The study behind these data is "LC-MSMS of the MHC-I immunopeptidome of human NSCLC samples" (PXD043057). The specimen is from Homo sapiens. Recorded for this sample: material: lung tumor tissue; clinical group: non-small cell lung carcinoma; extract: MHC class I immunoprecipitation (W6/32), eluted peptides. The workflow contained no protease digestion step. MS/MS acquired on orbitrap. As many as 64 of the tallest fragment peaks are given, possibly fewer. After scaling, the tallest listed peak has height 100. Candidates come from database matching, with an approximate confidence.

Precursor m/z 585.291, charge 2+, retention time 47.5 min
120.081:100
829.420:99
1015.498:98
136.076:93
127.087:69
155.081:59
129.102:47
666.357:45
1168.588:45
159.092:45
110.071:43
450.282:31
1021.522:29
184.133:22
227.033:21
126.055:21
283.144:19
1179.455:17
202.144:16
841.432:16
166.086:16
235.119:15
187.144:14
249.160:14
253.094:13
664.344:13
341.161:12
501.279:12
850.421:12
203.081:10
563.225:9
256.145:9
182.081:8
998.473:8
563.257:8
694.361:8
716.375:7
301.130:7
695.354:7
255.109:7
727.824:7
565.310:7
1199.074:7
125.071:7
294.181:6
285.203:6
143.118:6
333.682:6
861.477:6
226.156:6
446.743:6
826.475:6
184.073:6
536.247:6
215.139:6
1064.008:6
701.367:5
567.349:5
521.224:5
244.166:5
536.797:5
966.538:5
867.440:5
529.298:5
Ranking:
  GPWYTDRKF, 99%
Calculated monoisotopic mass: 1168.5665 Da | Bond coverage: 7 of 8 | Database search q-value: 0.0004 | Protein: Sodium-coupled neutral amino acid transporter 7 (SLC38A7, Q9NVC3) | Protein positions: 170-178 | Protein's organism: Homo sapiens | Residues the ladder does not order: G1-P2
Fragment assignments: 120.081 is imm(F); 127.087 is a_2; 136.076 is imm(Y); 155.081 is b_2; 159.092 is imm(W); 166.086 is y_1; 285.203 is internal RK; 294.181 is y_2; 333.682 is y_5^2+; 341.161 is b_3; 450.282 is y_3; 501.279 is internal TDRK; 536.247 is internal YTDR; 565.310 is y_4; 666.357 is y_5; 829.420 is y_6; 998.473 is y_7-NH3; 1015.498 is y_7